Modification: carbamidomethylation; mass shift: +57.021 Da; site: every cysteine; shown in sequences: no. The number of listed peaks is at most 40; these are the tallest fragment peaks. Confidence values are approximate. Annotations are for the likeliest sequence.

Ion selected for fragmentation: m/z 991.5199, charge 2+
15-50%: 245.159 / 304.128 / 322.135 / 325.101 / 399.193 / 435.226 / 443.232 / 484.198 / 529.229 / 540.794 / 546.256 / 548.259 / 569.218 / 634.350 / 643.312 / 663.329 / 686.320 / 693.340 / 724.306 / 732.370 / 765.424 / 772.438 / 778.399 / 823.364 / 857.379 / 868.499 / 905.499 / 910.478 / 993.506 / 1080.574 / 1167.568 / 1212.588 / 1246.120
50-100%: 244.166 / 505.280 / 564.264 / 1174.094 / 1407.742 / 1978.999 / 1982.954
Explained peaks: y2 at 244.166, b3-H2O at 304.128, b3 at 322.135, b4 at 435.226, b5-H2O at 546.256, b5 at 564.264, b6 at 663.329, b7 at 823.364, b10 at 1212.588
Sequence: SSFLEVCYLLLNGELPK
Probability correct: 90%
Mods: only the fixed ones
Chemical formula: C91H144N20O27S
Calculated monoisotopic mass: 1981.0231 Da
Error: +1.1 ppm
Matched intensity: 25%
Species: Caulobacter vibrioides
Order not fixed by the main ion series: S1-F3, Y8-L10, L11-L15, P16-K17

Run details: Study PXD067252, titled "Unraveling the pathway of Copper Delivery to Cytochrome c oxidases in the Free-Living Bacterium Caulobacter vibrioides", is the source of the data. The sample was obtained from Caulobacter vibrioides NA1000. Recorded for this sample: strain: NA1000; material: whole cells. Enzyme used for proteolysis: trypsin. Instrument for these spectra: timsTOF Pro.